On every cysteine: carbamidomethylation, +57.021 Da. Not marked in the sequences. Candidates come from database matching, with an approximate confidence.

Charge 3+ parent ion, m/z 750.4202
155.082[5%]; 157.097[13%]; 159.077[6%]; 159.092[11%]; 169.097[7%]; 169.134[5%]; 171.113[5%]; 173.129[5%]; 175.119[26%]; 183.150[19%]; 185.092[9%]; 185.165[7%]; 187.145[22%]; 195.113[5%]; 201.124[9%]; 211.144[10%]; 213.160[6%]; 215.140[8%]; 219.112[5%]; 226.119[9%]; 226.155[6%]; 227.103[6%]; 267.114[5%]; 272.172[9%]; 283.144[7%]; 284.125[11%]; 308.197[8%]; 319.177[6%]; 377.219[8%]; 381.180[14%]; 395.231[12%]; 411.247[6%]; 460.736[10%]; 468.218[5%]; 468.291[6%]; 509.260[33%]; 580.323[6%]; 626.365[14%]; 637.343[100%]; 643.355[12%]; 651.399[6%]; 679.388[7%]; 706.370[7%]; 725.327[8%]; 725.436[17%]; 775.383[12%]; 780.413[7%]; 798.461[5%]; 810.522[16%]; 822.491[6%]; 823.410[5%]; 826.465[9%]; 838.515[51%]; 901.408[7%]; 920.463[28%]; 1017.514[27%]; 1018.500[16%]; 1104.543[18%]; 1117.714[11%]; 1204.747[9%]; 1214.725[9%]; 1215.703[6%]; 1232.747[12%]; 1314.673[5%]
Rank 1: LNRIEVLPPISPPADPEHVR (0.99)
Calculated monoisotopic mass: 2248.2328 Da
Precursor error: +2.7 ppm
Explained intensity: 71%
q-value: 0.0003
Protein: GTP cyclohydrolase 1 (folE, A0A0K2GHX1)
Location: 12-31
Neutral mass: 2248.239 Da
Order taken from the database: L1-E5, P9-I10, A14-D15, P16-E17, H18-V19
Annotated peaks: 637.34 (y5); 838.52 (b7); 509.26 (y9^2); 920.46 (y8); 1017.51 (y9); 175.12 (y1); 183.15 (int LP-28); 1104.54 (y10); 725.44 (b6); 810.52 (a7); 381.18 (int PPAD); 626.37 (b5); 157.10 (int SP-28); 1232.75 (b11); 395.23 (int PPIS); 284.13 (int PAD); 460.74 (y8^2); 211.14 (int LP); 185.09 (int SP); 1204.75 (a11); 1214.73 (b11-18); 201.12 (int IS); 308.20 (int LPP); 185.17 (int VL-28); 706.37 (y13^2); 169.10 (int PA); 227.10 (int PE); 213.16 (int VL); 411.25 (y3); 1215.70 (b11-17); 468.29 (b8^2); 319.18 (y5^2); 195.11 (int PP); 823.41 (y7); 1314.67 (y12); 173.13 (int IS-28)

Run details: In terms of species, the sample is from Nitrospira moscoviensis. The sample: strain: M-1; genome: NZ_CP011801.1; material: cells; medium: NOB mineral salts medium with nitrite; setting: membrane bioreactor, steady state; extract: membrane protein fraction (DDM solubilised). Digestion enzyme: trypsin. Measurements were performed with Q Exactive as the instrument.